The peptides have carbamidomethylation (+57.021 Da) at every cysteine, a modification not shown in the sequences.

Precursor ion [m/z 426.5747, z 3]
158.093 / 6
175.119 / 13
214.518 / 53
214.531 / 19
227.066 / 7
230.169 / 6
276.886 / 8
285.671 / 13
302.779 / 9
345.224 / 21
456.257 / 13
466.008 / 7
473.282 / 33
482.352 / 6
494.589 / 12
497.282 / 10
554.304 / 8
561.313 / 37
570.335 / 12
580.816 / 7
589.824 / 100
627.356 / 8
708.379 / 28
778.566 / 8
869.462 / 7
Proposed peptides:
  VGPRGPSGPQGIR - 0.99
Elemental formula: C54H92N20O16
Precursor error: +1.8 ppm
Intensity explained: 65%
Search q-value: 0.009
Peptide ends: one end was not made by the enzyme
Stretches of unproven order: P3-S7, G11-I12
Peak labels: 589.82: y12++; 561.31: y11++; 473.28: y4+; 708.38: b8+; 345.22: y3+; 456.26: y4-NH3+; 285.67: y5++; 175.12: y1+; 570.34: y5+; 627.36: y6+; 580.82: y12-H2O++; 158.09: y1-NH3+

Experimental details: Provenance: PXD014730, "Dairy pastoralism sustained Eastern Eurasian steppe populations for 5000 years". Species of origin: Homo sapiens. Sample details: material: dental calculus; extract: demineralized, SP3 protein extraction. For digestion, trypsin was used. Instrument | Q Exactive.